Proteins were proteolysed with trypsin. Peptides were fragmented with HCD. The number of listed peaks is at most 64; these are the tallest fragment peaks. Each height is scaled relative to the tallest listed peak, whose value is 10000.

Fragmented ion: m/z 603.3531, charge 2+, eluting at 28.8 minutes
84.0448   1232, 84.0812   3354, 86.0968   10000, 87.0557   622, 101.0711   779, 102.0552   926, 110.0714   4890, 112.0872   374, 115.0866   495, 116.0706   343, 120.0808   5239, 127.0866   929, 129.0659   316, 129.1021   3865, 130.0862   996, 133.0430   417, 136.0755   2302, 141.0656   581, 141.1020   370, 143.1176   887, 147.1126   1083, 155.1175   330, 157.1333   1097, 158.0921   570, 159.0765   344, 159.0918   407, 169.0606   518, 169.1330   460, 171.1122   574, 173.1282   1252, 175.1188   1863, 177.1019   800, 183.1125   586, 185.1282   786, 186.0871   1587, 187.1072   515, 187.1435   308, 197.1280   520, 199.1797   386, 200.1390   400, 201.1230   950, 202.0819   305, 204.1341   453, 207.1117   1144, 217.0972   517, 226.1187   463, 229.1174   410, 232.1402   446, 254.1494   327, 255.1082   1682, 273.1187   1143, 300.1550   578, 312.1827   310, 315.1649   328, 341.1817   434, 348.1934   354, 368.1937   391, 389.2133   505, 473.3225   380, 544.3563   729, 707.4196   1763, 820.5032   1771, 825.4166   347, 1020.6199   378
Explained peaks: [(175.1188, "y1 +R"), (232.1402, "y2 +G"), (473.3225, "y4 +LK"), (544.3563, "y5 +A"), (707.4196, "y6 +Y"), (820.5032, "y7 +I"), (1020.6199, "y9 +SI"), (186.0871, "b2 +AN"), (273.1187, "b3 +S"), (169.0606, "b2-NH3"), (255.1082, "b3-H2O"), (368.1937, "b4-H2O"), (158.0921, "a2"), (315.1649, "internal-NSI"), (348.1934, "internal-IYA"), (84.0812, "Imm-K-NH3"), (86.0968, "Imm-L/I"), (87.0557, "Imm-N"), (112.0872, "Imm-R-NH3"), (136.0755, "Imm-Y")]
Assignment: ANSIIYALKGR (possible) / ANSILYALKGR (possible)